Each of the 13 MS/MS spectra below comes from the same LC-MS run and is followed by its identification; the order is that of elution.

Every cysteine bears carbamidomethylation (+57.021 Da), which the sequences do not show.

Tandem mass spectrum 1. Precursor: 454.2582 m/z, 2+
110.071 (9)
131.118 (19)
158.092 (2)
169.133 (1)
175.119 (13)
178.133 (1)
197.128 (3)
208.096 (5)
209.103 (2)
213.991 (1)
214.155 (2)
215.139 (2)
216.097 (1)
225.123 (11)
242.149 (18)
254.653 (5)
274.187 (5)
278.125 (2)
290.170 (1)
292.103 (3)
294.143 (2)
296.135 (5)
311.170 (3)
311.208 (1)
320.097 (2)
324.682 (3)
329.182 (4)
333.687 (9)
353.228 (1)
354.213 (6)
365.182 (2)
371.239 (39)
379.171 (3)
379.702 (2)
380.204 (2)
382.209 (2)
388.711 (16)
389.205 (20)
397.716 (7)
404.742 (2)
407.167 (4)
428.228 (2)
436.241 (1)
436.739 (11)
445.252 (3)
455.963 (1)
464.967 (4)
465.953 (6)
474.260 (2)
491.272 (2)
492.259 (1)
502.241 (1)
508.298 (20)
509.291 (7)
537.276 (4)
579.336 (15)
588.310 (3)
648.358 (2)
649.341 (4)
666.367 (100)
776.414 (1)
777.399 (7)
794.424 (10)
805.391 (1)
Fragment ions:
ion	m/z
immonium H	110.07
y1-NH3	158.09
internal PV-CO	169.13
y1	175.12
internal PV	197.13
internal AH	209.10
a2	214.16
internal QS	216.10
b2-NH3	225.12
b2	242.15
y4^2	254.65
y2	274.19
internal SAH-H2O	278.13
y5^2	290.17
internal SAH	296.14
b3-H2O	311.17
y6-H2O^2	324.68
b3	329.18
y6^2	333.69
y3-H2O	353.23
y3-NH3	354.21
y3	371.24
b4-H2O	382.21
y7-H2O^2	388.71
y7-NH3^2	389.21
y7^2	397.72
precursor-H2O^2	445.25
y4-NH3	491.27
y4	508.30
b5	537.28
y5	579.34
y6-H2O	648.36
y6-NH3	649.34
y6	666.37
y7-H2O	776.41
y7-NH3	777.40
y7	794.42
Assignment: LQSAHPVR, probability 99%

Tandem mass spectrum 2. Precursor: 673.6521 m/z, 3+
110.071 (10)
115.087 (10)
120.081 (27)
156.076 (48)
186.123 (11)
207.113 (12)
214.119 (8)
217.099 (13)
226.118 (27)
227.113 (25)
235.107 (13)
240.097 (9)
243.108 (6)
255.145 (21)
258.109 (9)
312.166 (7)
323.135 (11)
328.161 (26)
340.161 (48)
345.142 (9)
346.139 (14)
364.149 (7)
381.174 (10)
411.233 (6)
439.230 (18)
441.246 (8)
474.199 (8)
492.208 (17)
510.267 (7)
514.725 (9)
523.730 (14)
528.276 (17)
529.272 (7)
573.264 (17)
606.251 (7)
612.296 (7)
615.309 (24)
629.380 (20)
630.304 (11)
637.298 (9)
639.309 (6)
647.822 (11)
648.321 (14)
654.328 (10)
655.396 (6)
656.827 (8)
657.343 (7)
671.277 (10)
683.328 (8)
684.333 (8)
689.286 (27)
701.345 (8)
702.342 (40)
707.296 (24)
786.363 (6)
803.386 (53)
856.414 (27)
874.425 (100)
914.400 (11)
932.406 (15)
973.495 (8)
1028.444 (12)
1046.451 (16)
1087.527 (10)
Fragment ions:
ion	m/z
immonium H	110.07
immonium F	120.08
y1	156.08
internal NV-CO	186.12
a2	207.11
internal NV	214.12
b2-H2O	217.10
internal PQ	226.12
y2	227.11
b2	235.11
internal EQ-H2O	240.10
internal QN	243.11
internal EQ	258.11
y3	328.16
internal PQN	340.16
internal SEQ	345.14
b3-H2O	346.14
b3	364.15
internal PQNV	439.23
y4	441.25
b4-H2O	474.20
b4	492.21
y5-H2O	510.27
y5	528.28
b6	606.25
y6	615.31
y13-H2O^2	647.82
y13-H2O^2 isotope	648.32
y13^2	656.83
y7-H2O	684.33
b7-H2O	689.29
y7	702.34
b7	707.30
y8	803.39
y9-H2O	856.41
y9	874.43
b9-H2O	914.40
b9	932.41
y10	973.50
b10-H2O	1028.44
b10	1046.45
y11	1087.53
Assignment: FSEQGGTPQNVATSSSLTAH, probability 99%

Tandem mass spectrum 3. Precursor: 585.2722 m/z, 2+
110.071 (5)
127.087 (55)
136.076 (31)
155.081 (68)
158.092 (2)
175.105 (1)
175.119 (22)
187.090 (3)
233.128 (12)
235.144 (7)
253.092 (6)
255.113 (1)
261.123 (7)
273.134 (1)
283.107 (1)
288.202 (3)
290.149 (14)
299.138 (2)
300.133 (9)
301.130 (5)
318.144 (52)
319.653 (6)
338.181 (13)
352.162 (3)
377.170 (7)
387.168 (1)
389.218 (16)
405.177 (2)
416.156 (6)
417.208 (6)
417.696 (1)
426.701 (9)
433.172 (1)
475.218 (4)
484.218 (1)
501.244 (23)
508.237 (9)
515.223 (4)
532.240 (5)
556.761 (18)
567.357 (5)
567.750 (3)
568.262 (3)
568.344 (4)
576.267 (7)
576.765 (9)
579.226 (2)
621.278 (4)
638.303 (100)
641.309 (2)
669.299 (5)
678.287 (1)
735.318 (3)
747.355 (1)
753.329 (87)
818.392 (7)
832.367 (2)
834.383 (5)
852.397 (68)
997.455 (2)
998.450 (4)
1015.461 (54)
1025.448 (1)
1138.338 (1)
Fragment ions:
ion	m/z
immonium H	110.07
a2	127.09
immonium Y	136.08
b2	155.08
y1-NH3	158.09
y1	175.12
internal PY-CO	233.13
internal DH	253.09
internal PY	261.12
internal HY-CO	273.13
a3	290.15
b3-H2O	300.13
internal HY	301.13
b3	318.14
y4^2	319.65
y2	338.18
internal VDH	352.16
y5^2	377.17
a4	389.22
internal DHY	416.16
b4	417.21
y6-H2O^2	417.70
y6^2	426.70
internal PYVD	475.22
y3-NH3	484.22
y3	501.24
y7^2	508.24
internal YVDH	515.22
b5	532.24
y8^2	556.76
precursor-H2O^2	576.27
precursor-H2O^2 isotope	576.77
y4-NH3	621.28
y4	638.30
b6	669.30
y5-H2O	735.32
y5	753.33
b7	832.37
y6-H2O	834.38
y6	852.40
y7-H2O	997.46
y7	1015.46
Assignment: GPYVDHYYR, probability 99%

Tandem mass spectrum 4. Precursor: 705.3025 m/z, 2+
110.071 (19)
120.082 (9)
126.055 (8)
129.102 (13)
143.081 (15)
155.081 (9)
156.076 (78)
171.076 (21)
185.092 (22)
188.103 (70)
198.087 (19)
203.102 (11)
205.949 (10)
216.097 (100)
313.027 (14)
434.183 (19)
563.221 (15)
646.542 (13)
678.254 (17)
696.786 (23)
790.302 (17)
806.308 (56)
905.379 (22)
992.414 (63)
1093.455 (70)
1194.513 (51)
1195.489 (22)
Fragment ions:
ion	m/z
immonium H	110.07
immonium F	120.08
y1	156.08
internal TT-H2O	185.09
a2	188.10
b2-H2O	198.09
internal TT	203.10
b2	216.10
y3	434.18
y4	563.22
y5	678.25
precursor-NH3^2	696.79
y6	806.31
y7	905.38
y8	992.41
y9	1093.46
y10	1194.51
Assignment: NTTTSVQDEFMH, probability 99%

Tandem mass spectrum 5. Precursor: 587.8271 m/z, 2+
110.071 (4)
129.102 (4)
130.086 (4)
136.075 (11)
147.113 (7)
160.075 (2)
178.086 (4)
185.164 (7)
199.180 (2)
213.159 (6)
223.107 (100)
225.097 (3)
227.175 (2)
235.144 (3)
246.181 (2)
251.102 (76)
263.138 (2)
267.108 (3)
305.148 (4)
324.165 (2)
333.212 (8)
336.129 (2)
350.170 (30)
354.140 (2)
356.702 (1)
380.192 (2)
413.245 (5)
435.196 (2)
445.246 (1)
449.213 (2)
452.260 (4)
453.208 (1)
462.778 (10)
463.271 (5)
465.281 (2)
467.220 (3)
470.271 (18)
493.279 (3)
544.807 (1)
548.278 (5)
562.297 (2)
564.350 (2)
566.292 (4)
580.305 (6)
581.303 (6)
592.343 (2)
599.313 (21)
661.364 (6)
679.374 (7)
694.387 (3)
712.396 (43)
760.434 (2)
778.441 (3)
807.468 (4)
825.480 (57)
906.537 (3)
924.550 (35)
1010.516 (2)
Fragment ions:
ion	m/z
immonium H	110.07
y1-H2O	129.10
y1-NH3	130.09
immonium Y	136.08
y1	147.11
internal VL-CO	185.16
internal LL-CO	199.18
internal VL	213.16
a2	223.11
internal HS	225.10
internal LL	227.18
internal YV-CO	235.14
y2	246.18
b2	251.10
internal YV	263.14
internal EH	267.11
internal HSV	324.17
y3	333.21
internal EHS-H2O	336.13
b3	350.17
internal EHS	354.14
y6^2	356.70
internal LEH	380.19
y7^2	413.25
b4-H2O	445.25
y4-H2O	452.26
internal EHSV	453.21
y8^2	462.78
y4	470.27
internal LLEH	493.28
y5-H2O	581.30
y5	599.31
y6-H2O	694.39
y6	712.40
y7-H2O	807.47
y7	825.48
y8-H2O	906.54
y8	924.55
Assignment: SYVLLEHSVK, probability 99%

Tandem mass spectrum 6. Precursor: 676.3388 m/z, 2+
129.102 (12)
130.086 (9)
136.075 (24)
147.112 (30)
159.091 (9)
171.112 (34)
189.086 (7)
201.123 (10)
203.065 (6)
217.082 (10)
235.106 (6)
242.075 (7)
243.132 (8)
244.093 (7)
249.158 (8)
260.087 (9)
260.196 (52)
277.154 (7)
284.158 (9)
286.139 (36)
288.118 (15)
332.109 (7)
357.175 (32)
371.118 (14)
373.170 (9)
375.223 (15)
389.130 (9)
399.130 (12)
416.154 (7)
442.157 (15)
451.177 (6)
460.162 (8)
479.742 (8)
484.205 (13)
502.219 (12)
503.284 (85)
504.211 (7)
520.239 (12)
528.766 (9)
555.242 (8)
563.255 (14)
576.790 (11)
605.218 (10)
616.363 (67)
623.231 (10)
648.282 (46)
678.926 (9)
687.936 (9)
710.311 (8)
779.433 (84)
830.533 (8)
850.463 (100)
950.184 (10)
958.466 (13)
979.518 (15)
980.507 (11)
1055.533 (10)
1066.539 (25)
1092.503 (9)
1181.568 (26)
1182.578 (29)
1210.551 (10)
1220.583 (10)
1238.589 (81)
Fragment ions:
ion	m/z
y1-H2O	129.10
y1-NH3	130.09
immonium Y	136.08
y1	147.11
b2	171.11
internal SE-CO	189.09
internal DS	203.07
internal SE	217.08
internal AY	235.11
internal GDS-H2O	242.08
internal GAD	244.09
internal YI-CO	249.16
internal GDS	260.09
y2	260.20
internal YI	277.15
b3	286.14
internal SEA	288.12
internal DSE	332.11
internal IGAD	357.18
b4	373.17
y3	375.22
internal GDSE	389.13
b5-H2O	484.21
b5	502.22
y5	503.28
b6-H2O	555.24
y6	616.36
y7	779.43
y8	850.46
y9	979.52
y10	1066.54
y11	1181.57
y11 isotope	1182.58
y12-H2O	1220.58
y12	1238.59
Assignment: IGDSEAYIGADIK, probability 99%

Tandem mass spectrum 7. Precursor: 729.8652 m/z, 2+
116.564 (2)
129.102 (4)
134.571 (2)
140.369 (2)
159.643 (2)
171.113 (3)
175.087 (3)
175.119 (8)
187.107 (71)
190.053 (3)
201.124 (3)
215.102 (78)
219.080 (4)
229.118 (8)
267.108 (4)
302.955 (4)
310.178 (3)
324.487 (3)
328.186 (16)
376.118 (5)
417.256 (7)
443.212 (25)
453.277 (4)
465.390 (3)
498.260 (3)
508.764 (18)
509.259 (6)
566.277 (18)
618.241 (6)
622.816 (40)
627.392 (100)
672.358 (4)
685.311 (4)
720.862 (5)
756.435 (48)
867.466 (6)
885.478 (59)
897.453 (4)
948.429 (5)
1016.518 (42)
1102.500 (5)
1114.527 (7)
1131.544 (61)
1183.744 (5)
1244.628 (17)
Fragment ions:
ion	m/z
y1	175.12
a2	187.11
internal LD-CO	201.12
b2	215.10
internal LD	229.12
b3-H2O	310.18
b3	328.19
internal DME	376.12
y3	417.26
b4	443.21
y8^2	508.76
y9^2	566.28
y10^2	622.82
y5	627.39
y11^2	672.36
precursor-H2O^2	720.86
y6	756.44
y7-H2O	867.47
y7	885.48
y8	1016.52
y9-NH3	1114.53
y9	1131.54
y10	1244.63
Assignment: DVLDMEEPINKR, probability 99%

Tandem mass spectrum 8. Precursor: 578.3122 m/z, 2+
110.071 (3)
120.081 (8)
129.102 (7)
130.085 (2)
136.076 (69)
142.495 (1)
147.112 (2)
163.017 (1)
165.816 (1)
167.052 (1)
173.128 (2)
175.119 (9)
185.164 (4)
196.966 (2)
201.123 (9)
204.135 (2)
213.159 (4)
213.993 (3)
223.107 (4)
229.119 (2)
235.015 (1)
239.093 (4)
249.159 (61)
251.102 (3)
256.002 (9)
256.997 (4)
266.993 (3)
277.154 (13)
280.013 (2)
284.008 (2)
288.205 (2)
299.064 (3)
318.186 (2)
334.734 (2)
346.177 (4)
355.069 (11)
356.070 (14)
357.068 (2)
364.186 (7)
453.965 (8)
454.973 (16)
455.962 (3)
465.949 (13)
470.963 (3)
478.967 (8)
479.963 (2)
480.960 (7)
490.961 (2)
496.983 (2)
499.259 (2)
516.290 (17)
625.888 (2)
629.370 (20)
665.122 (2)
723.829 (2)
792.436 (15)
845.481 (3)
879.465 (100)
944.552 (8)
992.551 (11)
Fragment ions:
ion	m/z
immonium Y	136.08
internal LS-CO	173.13
y1	175.12
internal LS	201.12
internal SY-CO	223.11
a2	249.16
internal SY	251.10
b2	277.15
y2	288.21
b3-H2O	346.18
b3	364.19
y4-NH3	499.26
y4	516.29
y5	629.37
y6	792.44
y7	879.47
y8	992.55
Assignment: YLSYLNNLR, probability 99%

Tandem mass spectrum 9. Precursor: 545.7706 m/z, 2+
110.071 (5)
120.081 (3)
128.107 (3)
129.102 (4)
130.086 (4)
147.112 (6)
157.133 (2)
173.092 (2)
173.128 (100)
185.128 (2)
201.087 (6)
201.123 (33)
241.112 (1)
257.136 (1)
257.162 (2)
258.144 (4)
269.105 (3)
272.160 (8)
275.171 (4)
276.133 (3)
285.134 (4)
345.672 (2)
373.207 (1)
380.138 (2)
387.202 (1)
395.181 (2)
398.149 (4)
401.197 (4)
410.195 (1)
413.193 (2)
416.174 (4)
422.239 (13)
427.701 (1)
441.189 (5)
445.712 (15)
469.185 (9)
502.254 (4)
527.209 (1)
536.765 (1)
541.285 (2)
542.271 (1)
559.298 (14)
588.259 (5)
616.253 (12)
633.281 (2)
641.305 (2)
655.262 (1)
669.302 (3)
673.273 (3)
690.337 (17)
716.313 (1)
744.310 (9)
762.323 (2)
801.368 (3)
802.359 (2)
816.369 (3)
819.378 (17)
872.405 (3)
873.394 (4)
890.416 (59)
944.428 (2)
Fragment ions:
ion	m/z
immonium H	110.07
immonium F	120.08
y1-H2O	129.10
y1-NH3	130.09
y1	147.11
internal LA-CO	157.13
internal AE-CO	173.09
a2	173.13
internal LA	185.13
internal AE	201.09
b2	201.12
internal MH-CO	241.11
y2-H2O	257.16
y2-NH3	258.14
internal MH	269.11
b3	272.16
y2	275.17
internal FQ	276.13
internal HF	285.13
y5^2	345.67
internal EMH-H2O	380.14
internal EMH	398.15
y6^2	410.20
internal HFQ	413.19
internal MHF	416.17
y3	422.24
y7^2	445.71
internal AEMH	469.19
y8^2	502.25
precursor-H2O^2	536.77
y4-H2O	541.29
y4-NH3	542.27
y4	559.30
a6	641.31
b6	669.30
y5	690.34
y6-H2O	801.37
y6-NH3	802.36
b7	816.37
y6	819.38
y7-H2O	872.41
y7-NH3	873.39
y7	890.42
b8	944.43
Assignment: SLAEMHFQK, probability 99%

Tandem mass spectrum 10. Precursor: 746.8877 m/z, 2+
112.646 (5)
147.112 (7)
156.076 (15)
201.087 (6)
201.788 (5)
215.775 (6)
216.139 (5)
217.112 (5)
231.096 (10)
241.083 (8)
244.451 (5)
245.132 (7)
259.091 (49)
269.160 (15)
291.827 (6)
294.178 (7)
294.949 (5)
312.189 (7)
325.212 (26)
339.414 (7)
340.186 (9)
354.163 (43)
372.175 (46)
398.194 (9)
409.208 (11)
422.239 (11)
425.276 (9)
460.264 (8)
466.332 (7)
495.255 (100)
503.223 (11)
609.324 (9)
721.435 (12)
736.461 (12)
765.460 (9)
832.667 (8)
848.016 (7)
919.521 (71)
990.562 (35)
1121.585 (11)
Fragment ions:
ion	m/z
y1	156.08
a2	231.10
b2-H2O	241.08
internal LM	245.13
b2	259.09
y2	269.16
internal PTL-H2O	294.18
internal PTL	312.19
internal LPE	340.19
b3-H2O	354.16
b3	372.18
internal PTLL	425.28
y8^2	460.26
y4	495.26
y8	919.52
y9	990.56
Assignment: EELMAPTLLPELH, probability 99%

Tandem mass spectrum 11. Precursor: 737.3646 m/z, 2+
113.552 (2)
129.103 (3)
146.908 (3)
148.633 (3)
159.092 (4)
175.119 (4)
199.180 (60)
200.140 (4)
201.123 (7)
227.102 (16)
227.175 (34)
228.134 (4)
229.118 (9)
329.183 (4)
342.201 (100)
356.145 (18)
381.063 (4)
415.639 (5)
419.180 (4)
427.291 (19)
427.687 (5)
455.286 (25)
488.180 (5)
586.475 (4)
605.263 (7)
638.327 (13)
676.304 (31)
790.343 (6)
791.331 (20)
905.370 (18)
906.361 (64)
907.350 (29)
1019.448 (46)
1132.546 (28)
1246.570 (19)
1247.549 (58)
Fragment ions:
ion	m/z
immonium W	159.09
a2	199.18
internal LD-CO	201.12
b2	227.18
internal LD	229.12
b3	342.20
a4	427.29
b4	455.29
internal DDAW	488.18
y4	605.26
y5	676.30
y6	791.33
y7	906.36
y8	1019.45
y9	1132.55
y10	1247.55
Assignment: ILDLIDDAWRED, probability 99%

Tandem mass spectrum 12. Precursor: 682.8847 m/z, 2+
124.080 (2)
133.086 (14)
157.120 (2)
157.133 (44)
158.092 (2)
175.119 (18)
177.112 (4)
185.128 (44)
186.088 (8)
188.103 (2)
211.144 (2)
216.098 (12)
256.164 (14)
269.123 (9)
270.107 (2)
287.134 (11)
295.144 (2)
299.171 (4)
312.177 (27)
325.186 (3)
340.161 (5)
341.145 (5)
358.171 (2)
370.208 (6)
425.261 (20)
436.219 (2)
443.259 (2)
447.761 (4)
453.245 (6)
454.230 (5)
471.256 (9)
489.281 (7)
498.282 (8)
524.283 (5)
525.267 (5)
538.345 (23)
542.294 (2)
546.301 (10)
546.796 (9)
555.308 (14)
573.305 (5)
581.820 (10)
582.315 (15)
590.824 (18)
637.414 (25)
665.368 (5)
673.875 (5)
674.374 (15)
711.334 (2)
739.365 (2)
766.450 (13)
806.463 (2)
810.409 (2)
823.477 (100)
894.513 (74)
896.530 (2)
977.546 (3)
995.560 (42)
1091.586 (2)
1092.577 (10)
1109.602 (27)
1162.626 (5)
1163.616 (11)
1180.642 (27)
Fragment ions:
ion	m/z
a2	157.13
y1-NH3	158.09
y1	175.12
b2	185.13
internal AN	186.09
internal NT-CO	188.10
internal NT	216.10
b3	256.16
internal ANT-H2O	269.12
internal ANT	287.13
internal LAN	299.17
y2	312.18
internal ANTA	358.17
b4	370.21
y3	425.26
a5	443.26
y8^2	447.76
b5-H2O	453.25
b5-NH3	454.23
b5	471.26
y9-H2O^2	489.28
y9^2	498.28
b6-H2O	524.28
b6-NH3	525.27
y4	538.35
b6	542.29
y10-H2O^2	546.30
y10-NH3^2	546.80
y10^2	555.31
y11-H2O^2	581.82
y11-NH3^2	582.32
y11^2	590.82
y5	637.41
precursor-H2O^2	673.88
precursor-NH3^2	674.37
b8-NH3	711.33
y6	766.45
y7	823.48
y8	894.51
y9-H2O	977.55
y9	995.56
y10-H2O	1091.59
y10-NH3	1092.58
y10	1109.60
y11-H2O	1162.63
y11-NH3	1163.62
y11	1180.64
Assignment: ALANTAGEVLLHR, probability 99%

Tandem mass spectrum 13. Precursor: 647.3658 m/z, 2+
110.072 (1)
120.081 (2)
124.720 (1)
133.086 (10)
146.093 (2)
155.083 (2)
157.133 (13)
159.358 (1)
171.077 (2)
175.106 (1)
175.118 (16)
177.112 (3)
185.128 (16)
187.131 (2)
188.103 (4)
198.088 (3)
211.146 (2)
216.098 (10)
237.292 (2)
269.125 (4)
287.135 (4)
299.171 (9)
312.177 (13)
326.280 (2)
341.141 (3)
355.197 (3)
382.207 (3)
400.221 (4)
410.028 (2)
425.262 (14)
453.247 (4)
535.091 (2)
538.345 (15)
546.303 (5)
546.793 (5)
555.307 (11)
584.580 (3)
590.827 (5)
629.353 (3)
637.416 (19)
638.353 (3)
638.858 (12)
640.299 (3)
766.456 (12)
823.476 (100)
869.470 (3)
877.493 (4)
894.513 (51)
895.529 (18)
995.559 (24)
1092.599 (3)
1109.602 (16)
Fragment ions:
ion	m/z
immonium H	110.07
a2	157.13
y1	175.12
b2	185.13
internal NT-CO	188.10
internal NT-H2O	198.09
internal NT	216.10
internal ANT-H2O	269.13
internal ANT	287.14
b3	299.17
y2	312.18
b4-H2O	382.21
b4	400.22
y3	425.26
b5-H2O	453.25
y4	538.35
y10-H2O^2	546.30
y10-NH3^2	546.79
y10^2	555.31
y11^2	590.83
y5	637.42
precursor-NH3^2	638.86
b7-NH3	640.30
y6	766.46
y7	823.48
b9	869.47
y8-NH3	877.49
y8	894.51
y9	995.56
y10	1109.60
Assignment: LANTAGEVLLHR, probability 99%

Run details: The sample was prepared from Homo sapiens. Fragmentation mode: HCD.